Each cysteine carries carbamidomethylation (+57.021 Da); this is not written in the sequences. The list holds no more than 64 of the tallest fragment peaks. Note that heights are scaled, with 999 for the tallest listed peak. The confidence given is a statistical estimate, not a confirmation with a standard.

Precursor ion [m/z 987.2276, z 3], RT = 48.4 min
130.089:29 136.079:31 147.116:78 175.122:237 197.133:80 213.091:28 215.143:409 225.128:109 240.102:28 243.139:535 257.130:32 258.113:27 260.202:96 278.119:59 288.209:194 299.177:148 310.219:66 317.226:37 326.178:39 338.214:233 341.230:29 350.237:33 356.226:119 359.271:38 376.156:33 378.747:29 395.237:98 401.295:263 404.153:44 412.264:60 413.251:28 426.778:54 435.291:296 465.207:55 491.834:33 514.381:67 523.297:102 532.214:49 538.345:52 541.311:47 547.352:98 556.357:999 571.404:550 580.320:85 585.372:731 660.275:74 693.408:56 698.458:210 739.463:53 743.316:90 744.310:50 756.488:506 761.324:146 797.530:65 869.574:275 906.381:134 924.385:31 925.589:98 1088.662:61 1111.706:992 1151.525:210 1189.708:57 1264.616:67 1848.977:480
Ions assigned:
y4	514.381
y7	756.488
y7++	378.747
b17	1848.977
ID: (carb)-KDAHNALLDIQSSGRAKELLGQGLLLR - outside chance; or ALGIDGLLALRDVIHCTM(ox)ITHQILLR at M+1 - outside chance
Another sequence also explains some of the peaks.
Neutral mass: 2958.661 Da

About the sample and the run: Material from Homo sapiens was analysed. The experiment used HCD for fragmentation.